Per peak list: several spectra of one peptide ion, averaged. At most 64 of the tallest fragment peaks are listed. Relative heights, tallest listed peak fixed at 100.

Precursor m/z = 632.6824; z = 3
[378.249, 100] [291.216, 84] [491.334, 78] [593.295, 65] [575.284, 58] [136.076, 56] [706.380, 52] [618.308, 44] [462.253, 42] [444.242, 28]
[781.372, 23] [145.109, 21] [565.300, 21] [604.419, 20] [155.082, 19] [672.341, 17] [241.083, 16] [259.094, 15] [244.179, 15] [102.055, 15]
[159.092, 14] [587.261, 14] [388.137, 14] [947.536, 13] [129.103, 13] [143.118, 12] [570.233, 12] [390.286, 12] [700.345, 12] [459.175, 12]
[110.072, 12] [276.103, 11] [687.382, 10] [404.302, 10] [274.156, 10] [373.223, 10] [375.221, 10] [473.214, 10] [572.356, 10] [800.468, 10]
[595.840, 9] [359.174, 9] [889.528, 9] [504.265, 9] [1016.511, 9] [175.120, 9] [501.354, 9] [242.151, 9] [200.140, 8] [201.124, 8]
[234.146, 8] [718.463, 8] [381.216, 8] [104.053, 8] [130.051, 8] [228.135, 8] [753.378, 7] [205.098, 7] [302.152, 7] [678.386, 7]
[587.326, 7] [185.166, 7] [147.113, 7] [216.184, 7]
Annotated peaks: 291.216 y1, 378.249 y2, 491.334 y3, 604.419 y4, 718.463 y5, 889.528 y7, 595.840 y10 2+, 244.179 b1, 375.221 b2, 462.253 b3, 593.295 b4, 706.380 b5, 587.326 y10-NH3 2+, 444.242 b3-H2O, 575.284 b4-H2O, 216.184 a1, 565.300 a4, 678.386 a5, 155.082 int. PG, 200.140 int. NL-CO, 201.124 int. IS, 205.098 int. GF, 228.135 int. NL, 302.152 int. PGF, 359.174 int. PGFG, 473.214 int. PGFGN, 587.261 int. PGFGNN, 104.053 immonium M, 145.109 whole tag
Best candidate: [+144.1021]-VMSMIPGFGNNLISK[+144.1021], high, 99%
Calculated monoisotopic mass: 1895.0252 Da
Bond coverage: 11 of 14
Stretches of unproven order: P6-F8, G9-N10

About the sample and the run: Organism: Plasmodium falciparum. Fragment ions were generated by HCD.